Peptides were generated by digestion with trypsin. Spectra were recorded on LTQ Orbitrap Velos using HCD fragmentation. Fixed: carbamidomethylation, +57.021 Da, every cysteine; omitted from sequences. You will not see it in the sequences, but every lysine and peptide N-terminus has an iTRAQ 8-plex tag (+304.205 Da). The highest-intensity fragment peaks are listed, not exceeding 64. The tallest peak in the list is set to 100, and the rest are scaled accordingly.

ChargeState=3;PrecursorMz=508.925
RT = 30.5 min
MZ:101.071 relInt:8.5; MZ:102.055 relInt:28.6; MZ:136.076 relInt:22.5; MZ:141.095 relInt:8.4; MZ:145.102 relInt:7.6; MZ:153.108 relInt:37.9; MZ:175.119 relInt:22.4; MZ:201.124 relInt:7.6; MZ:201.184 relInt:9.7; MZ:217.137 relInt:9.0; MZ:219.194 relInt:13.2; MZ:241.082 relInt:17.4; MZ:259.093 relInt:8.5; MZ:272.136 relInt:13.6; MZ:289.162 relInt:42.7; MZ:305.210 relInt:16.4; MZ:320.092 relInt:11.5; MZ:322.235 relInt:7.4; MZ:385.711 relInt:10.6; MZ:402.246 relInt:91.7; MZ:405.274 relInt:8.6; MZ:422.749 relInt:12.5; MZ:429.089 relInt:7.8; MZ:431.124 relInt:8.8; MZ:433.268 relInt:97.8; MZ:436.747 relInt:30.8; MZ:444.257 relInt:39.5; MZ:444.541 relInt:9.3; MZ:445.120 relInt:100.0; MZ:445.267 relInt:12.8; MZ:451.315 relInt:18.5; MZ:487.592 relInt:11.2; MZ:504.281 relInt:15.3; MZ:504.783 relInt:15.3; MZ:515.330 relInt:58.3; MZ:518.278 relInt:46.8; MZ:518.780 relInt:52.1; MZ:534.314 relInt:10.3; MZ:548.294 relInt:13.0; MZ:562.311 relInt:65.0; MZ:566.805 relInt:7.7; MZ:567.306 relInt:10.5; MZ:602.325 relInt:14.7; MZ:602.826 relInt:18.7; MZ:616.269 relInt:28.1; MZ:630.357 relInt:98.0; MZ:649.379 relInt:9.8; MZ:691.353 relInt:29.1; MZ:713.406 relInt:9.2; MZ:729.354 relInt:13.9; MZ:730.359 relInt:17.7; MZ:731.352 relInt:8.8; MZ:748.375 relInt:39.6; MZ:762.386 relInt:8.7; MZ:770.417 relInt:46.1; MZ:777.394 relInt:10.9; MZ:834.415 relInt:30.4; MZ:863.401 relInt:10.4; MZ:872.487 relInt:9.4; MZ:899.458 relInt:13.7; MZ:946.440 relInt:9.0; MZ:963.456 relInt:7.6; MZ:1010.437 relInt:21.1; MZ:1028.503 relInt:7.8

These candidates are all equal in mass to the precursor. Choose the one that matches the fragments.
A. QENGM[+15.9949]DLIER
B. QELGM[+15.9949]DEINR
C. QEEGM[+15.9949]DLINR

C, QEEGM[+15.9949]DLINR.

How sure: high, 99%
Identified fragments: 101.071 [Q immonium]; 102.055 [E immonium]; 175.119 [y1]; 241.082 [int. EE-H2O]; 259.093 [int. EE]; 272.136 [y2-NH3]; 289.162 [y2]; 305.210 [cleaved tag]; 320.092 [int. GM[+15.9949]D]; 402.246 [y3]; 405.274 [a1]; 433.268 [b1]; 487.592 [parent-CH4SO+++]; 515.330 [y4]; 534.314 [a2]; 562.311 [b2]; 630.357 [y5]; 691.353 [b3]; 731.352 [b4-NH3]; 748.375 [b4]; 770.417 [y7-CH4SO]; 777.394 [y6]; 834.415 [y7]; 899.458 [y8-CH4SO]; 946.440 [b6-CH4SO]; 963.456 [y8]; 1010.437 [b6]; 1028.503 [y9-CH4SO]